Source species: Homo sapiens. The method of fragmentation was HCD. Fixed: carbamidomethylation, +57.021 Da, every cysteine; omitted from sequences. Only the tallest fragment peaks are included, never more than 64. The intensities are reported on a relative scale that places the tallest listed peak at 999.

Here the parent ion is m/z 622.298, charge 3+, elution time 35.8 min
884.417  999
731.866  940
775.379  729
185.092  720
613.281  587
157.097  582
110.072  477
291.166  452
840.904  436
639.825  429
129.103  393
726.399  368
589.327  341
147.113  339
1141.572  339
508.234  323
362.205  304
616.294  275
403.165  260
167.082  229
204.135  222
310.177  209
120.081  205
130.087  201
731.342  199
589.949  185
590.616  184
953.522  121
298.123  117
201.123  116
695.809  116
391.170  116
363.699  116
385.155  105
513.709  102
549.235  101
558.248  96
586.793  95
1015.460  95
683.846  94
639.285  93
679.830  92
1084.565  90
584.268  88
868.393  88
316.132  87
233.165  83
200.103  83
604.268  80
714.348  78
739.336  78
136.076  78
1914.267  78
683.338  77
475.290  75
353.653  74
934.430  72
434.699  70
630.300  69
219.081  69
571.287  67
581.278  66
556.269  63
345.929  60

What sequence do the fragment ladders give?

At charge 3+, a precursor m/z of 622.298 gives a neutral mass of 1863.872 Da.

Series: y; read from: C-terminus; start: water plus a proton (19.018):
y1 147.113: +128.095 = K
y2 204.135: +57.022 = G
y3 291.166: +87.031 = S
y4 362.205: +71.039 = A
y5 475.290: +113.085 = L/I
y6 589.327: +114.037 = N
y7 726.399: +137.072 = H
y9 953.522: +227.123 = a gap (could be A + R, or L/I + N, or Q + V, in either order)
y10 1084.565: +131.043 = M
y11 1141.572: +57.007 = G
How far from the last y ion to MH+? 723.31 = a gap (residues unknown)

Reading from the N-terminal end, the b series starts at a proton (1.007):
b2 185.092: +184.085 = a gap (could be P + S, in either order)
b3 316.132: +131.040 = M
b4 403.165: +87.033 = S

Joining the ladders at b 403.165 and y 1141.572: 321.15 = a gap (residues unknown)

Together the steps give [184.085 Da]MS[321.15 Da]GM[227.123 Da]HNLASGK, with each open stretch written as its mass. L stands for leucine or isoleucine, which have the same mass.

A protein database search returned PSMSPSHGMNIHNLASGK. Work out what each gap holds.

184.085: PS, 184.085 by calculation
321.15: PSH, 321.144 by calculation
227.123: NI, 227.127 by calculation
Total: 1863.872 Da calculated, 1863.872 Da from the precursor.

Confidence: 99%
Labelled peaks: 110.072 = imm(H) | 129.103 = y1-H2O | 130.087 = y1-NH3 | 147.113 = y1 | 157.097 = a2 | 167.082 = b2-H2O | 185.092 = b2 | 204.135 = y2 | 219.081 = SM internal | 291.166 = y3 | 298.123 = b3-H2O | 316.132 = b3 | 353.653 = b7-H2O^2 | 362.205 = y4 | 363.699 = y7^2 | 385.155 = b4-H2O | 391.170 = b8^2 | 403.165 = b4 | 475.290 = y5 | 513.709 = b10^2 | 571.287 = y11^2 | 589.327 = y6 | 589.949 = y17^3 | 616.294 = precursor-H2O^3 | 639.825 = y12^2 | 683.338 = y13^2 | 695.809 = b13^2 | 726.399 = y7 | 731.866 = y14^2 | 775.379 = y15^2 | 840.904 = y16^2 | 884.417 = y17^2 | 953.522 = y9 | 1084.565 = y10 | 1141.572 = y11